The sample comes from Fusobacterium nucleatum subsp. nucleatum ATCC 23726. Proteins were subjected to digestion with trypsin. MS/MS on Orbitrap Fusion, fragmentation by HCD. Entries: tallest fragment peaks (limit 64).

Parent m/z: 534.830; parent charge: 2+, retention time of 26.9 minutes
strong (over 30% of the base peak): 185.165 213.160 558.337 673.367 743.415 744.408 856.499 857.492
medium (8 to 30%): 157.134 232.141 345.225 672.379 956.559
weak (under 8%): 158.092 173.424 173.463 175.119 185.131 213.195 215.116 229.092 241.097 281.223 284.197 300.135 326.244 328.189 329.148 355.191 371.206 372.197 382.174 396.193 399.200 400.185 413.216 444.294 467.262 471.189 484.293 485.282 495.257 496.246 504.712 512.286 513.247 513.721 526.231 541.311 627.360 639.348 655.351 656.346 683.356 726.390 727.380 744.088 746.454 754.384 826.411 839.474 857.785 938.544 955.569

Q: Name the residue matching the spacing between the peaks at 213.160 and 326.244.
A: The spacing of 113.084 matches leucine or isoleucine (L/I), whose residue mass is 113.084.

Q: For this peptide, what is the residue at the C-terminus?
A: Arginine, R.

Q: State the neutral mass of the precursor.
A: The neutral mass is 1067.645 Da, from (m/z − 1.00728) × 2.

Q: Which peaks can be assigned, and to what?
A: y_1 at 175.12; y_2 at 232.14; y_3 at 345.23; y_4 at 444.29; y_5 at 558.34; y_6 at 672.38; y_7 at 743.42; y_8 at 856.50; y_9 at 955.57; b_2 at 213.16; b_3 at 326.24; y_1-NH3 at 158.09; y_2-NH3 at 215.12; y_5-NH3 at 541.31; y_6-NH3 at 655.35; y_7-NH3 at 726.39; y_8-NH3 at 839.47; y_9-NH3 at 938.54; a_2 at 185.17; int(IA-CO) at 157.13; int(IA) at 185.13; int(NN) at 229.09; int(VIA) at 284.20; int(ANNV) at 399.20; int(IANN) at 413.22

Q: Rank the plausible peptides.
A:
  IVIANNVIGR | 0.99